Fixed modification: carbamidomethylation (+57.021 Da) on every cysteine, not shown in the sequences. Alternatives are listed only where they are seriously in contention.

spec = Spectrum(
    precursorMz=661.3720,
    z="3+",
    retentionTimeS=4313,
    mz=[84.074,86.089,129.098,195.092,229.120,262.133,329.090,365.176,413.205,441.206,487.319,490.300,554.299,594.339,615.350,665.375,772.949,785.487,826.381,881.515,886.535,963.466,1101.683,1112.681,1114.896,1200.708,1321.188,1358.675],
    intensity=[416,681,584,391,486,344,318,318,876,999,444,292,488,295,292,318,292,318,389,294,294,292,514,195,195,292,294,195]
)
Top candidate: (pyro)-QTDLIVEVSQTNAIINIK - 90%
Modifications: cyclisation to pyroglutamate on the N-terminus
Formula: C87H148N22O30
Monoisotopic mass: 1981.0732 Da
Error: +10.6 ppm
Matched intensity: 32%
Bonds covered: 6 of 17
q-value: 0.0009
Protein match: 2-dehydro-3-deoxyphosphooctonate aldolase (kdsA, A0ABD7CB21)
Protein positions: 113-130
Residues the ladder does not order: Q1-L4, I5-V6, V8-Q10, N12-I14, I15-K18
Assigned peaks: 413.205 is a_4, 441.206 is b_4, 487.319 is y_4, 665.375 is y_12^2+, 785.487 is y_7, 886.535 is y_8, 1200.708 is y_11

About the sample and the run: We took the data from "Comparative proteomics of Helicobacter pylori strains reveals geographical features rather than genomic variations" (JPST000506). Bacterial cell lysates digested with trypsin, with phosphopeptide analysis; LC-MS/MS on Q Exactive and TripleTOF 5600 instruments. Sample details: organism: Helicobacter pylori. Protease used: trypsin.